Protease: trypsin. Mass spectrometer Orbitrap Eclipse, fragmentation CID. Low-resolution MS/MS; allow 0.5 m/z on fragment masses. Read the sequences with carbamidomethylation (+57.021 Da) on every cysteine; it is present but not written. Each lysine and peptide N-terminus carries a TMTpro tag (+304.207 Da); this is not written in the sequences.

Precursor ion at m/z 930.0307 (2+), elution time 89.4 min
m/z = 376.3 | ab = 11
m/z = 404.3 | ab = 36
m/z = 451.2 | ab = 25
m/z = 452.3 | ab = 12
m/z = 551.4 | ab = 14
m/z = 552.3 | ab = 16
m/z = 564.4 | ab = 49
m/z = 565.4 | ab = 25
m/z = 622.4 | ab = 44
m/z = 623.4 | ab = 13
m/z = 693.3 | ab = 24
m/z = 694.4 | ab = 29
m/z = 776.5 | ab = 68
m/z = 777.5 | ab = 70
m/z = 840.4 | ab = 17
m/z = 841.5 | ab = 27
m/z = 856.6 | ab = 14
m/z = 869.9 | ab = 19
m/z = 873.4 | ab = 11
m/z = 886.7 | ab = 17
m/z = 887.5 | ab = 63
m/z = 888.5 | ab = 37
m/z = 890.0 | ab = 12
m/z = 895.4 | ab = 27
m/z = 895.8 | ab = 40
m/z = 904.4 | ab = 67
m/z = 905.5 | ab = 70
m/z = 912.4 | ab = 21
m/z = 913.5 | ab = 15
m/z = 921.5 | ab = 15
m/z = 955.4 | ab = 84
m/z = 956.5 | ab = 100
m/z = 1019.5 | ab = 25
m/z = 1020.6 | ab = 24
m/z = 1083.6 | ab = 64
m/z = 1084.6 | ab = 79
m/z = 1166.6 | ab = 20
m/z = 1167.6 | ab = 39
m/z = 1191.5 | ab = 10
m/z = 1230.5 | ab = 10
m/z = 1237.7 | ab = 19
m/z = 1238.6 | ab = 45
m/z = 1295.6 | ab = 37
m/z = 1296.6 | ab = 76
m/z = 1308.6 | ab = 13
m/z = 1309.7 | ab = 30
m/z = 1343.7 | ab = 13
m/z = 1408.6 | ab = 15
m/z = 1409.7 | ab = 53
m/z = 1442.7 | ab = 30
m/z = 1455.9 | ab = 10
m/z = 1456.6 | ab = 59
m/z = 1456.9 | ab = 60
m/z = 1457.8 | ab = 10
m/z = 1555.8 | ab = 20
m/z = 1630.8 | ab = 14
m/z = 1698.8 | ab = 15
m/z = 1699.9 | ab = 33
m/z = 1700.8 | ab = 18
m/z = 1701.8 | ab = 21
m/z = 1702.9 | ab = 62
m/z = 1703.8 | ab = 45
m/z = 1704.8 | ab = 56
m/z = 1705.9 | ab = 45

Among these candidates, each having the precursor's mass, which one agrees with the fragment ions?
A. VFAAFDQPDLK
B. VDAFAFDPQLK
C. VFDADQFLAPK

A, namely VFAAFDQPDLK. Matches (b and y ions) = 19 for A, 10 for B and 6 for C.

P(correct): 0.99
Annotation: 451.2: y1 | 564.4: y2 | 776.5: y4 | 904.4: y5 | 1019.5: y6 | 1166.6: y7 | 1237.7: y8 | 1308.6: y9 | 1455.9: y10 | 404.3: b1 | 551.4: b2 | 622.4: b3 | 693.3: b4 | 840.4: b5 | 955.4: b6 | 1083.6: b7 | 1295.6: b9 | 1408.6: b10 | 376.3: a1 | 623.4: b3 iso1